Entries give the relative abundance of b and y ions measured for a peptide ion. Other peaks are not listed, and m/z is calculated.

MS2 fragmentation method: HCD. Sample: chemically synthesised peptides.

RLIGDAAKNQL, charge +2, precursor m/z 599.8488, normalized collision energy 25
132.10 = 3 (y1)
260.16 = 22 (y2)
270.19 = 4 (b2)
374.20 = 34 (y3)
383.28 = 11 (b3)
413.25 = 8 (b8(2+))
470.27 = 24 (b9(2+))
502.30 = 17 (y4)
534.30 = 98 (b10(2+))
555.32 = 50 (b5)
573.34 = 8 (y5)
626.36 = 16 (b6)
644.37 = 29 (y6)
697.40 = 64 (b7)
816.42 = 6 (y8)
825.49 = 100 (b8)
939.54 = 41 (b9)

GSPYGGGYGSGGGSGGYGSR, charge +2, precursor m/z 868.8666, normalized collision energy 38
145.06 = 6 (b2)
175.12 = 28 (y1)
242.11 = 36 (b3)
262.15 = 5 (y2)
319.17 = 14 (y3)
462.20 = 5 (b5)
471.21 = 2 (y11(2+))
482.24 = 8 (y4)
519.22 = 2 (b6)
539.26 = 9 (y5)
576.24 = 3 (b7)
596.28 = 16 (y6)
683.31 = 10 (y7)
740.33 = 13 (y8)
796.84 = 3 (y18(2+))
797.35 = 22 (y9)
854.38 = 41 (y10)
941.41 = 34 (y11)
998.43 = 93 (y12)
1161.49 = 30 (y13)
1218.51 = 34 (y14)
1275.53 = 53 (y15)
1332.56 = 100 (y16)
1495.62 = 25 (y17)

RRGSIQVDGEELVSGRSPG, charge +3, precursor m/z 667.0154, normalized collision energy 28
173.09 = 18 (y2)
260.12 = 5 (y3)
349.71 = 7 (b6(2+))
416.23 = 9 (y4)
456.75 = 100 (b8(2+))
457.26 = 60 (b4)
473.25 = 6 (y5)
549.79 = 14 (b10(2+))
560.28 = 20 (y6)
614.31 = 21 (b11(2+))
659.35 = 20 (y7)
670.85 = 11 (b12(2+))
720.38 = 7 (b13(2+))
772.43 = 10 (y8)
901.47 = 8 (y9)
1087.54 = 32 (y11)

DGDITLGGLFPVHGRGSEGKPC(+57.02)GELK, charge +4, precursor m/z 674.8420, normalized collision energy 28
147.11 = 3 (y1)
173.06 = 7 (b2)
260.20 = 8 (y2)
288.08 = 61 (b3)
352.18 = 2 (y6(2+))
401.17 = 11 (b4)
444.73 = 1 (y8(2+))
446.26 = 1 (y4)
502.21 = 15 (b5)
504.58 = 1 (y14(3+))
509.26 = 1 (y9(2+))
569.96 = 21 (y16(3+))
606.29 = 1 (y5)
615.30 = 5 (b6)
618.98 = 20 (y17(3+))
656.68 = 4 (y18(3+))
659.33 = 1 (y12(2+))
661.84 = 1 (b13(2+))
672.32 = 2 (b7)
675.68 = 22 (y19(3+))
687.84 = 5 (y13(2+))
690.35 = 3 (b14(2+))
694.69 = 100 (y20(3+))
703.34 = 6 (y6)
729.34 = 2 (b8)
732.38 = 39 (y21(3+))
756.37 = 6 (y14(2+))
766.07 = 47 (y22(3+))
803.76 = 5 (y23(3+))
805.91 = 2 (y15(2+))
842.10 = 1 (y24(3+))
842.43 = 3 (b9)
854.43 = 51 (y16(2+))
888.46 = 1 (y8)
927.97 = 15 (y17(2+))
984.51 = 2 (y18(2+))
1013.02 = 3 (y19(2+))
1041.53 = 18 (y20(2+))
1098.07 = 2 (y21(2+))

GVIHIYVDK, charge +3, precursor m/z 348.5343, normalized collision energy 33
147.11 = 100 (y1)
157.10 = 8 (b2)
262.14 = 42 (y2)
361.21 = 17 (y3)
387.71 = 24 (y6(2+))
524.27 = 24 (y4)
637.36 = 23 (y5)

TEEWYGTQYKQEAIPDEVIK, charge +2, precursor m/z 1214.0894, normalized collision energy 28
147.11 = 3 (y1)
231.10 = 2 (b2)
260.20 = 10 (y2)
359.27 = 6 (y3)
360.14 = 9 (b3)
488.31 = 18 (y4)
546.22 = 8 (b4)
603.33 = 1 (y5)
700.39 = 100 (y6)
709.28 = 5 (b5)
766.30 = 2 (b6)
807.86 = 3 (b13(2+))
813.47 = 10 (y7)
831.44 = 3 (y14(2+))
859.95 = 8 (y15(2+))
864.40 = 1 (b14(2+))
867.35 = 2 (b7)
884.51 = 7 (y8)
941.48 = 11 (y16(2+))
1013.55 = 6 (y9)
1034.52 = 14 (y17(2+))
1084.49 = 4 (b18(2+))
1099.04 = 10 (y18(2+))
1141.04 = 2 (b19(2+))
1141.61 = 10 (y10)
1158.47 = 6 (b9)
1269.70 = 7 (y11)
1432.77 = 6 (y12)
1543.67 = 3 (b12)
1614.71 = 3 (b13)
1718.90 = 2 (y15)
1727.79 = 13 (b14)

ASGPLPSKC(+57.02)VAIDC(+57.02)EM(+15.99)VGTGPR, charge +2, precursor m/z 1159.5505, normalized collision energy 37
175.12 = 32 (y1)
216.10 = 17 (b3)
272.17 = 32 (y2)
313.15 = 69 (b4)
329.19 = 85 (y3)
426.23 = 60 (b5)
430.24 = 27 (y4)
487.26 = 100 (y5)
586.33 = 50 (y6)
733.37 = 13 (y7)
738.41 = 15 (b8)
898.45 = 26 (b9)
946.94 = 17 (y17(2+))
997.51 = 18 (b10)
1022.44 = 61 (y9)
1068.55 = 21 (b11)
1137.47 = 62 (y10)
1250.55 = 34 (y11)
1296.66 = 26 (b13)
1321.59 = 50 (y12)
1420.66 = 36 (y13)
1580.69 = 24 (y14)
1732.77 = 46 (b16)